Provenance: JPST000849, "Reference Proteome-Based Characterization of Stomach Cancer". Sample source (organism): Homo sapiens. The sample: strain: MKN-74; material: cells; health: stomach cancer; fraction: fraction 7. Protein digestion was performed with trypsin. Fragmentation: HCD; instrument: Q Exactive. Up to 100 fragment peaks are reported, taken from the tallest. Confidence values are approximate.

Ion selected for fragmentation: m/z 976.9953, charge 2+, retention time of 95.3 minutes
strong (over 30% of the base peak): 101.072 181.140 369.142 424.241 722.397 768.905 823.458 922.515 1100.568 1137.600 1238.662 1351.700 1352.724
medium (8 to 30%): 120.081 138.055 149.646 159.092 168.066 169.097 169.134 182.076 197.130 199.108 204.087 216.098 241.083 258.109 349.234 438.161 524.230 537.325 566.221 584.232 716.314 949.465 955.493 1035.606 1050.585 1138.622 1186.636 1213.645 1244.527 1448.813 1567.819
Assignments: 181.14 [y1 +R(+6)], 424.24 [y3 +GW], 537.33 [y4 +I], 722.40 [y6 +GQ], 823.46 [y7 +T], 922.52 [y8 +V], 1050.59 [y9 +Q], 1137.60 [y10 +S], 1238.66 [y11 +T], 241.08 [b2-H2O], 369.14 [b3-H2O], 584.23 [b5-H2O], 216.10 [internal QS], 258.11 [internal EQ], 101.07 [Q immonium], 159.09 [W immonium]
Candidate sequences: {"EEQSQITSQVTGQIGWR(+6)": 0.99}
Mass error: +3.4 ppm
Order not shown by the fragments: E1-I6, G12-Q13, G15-W16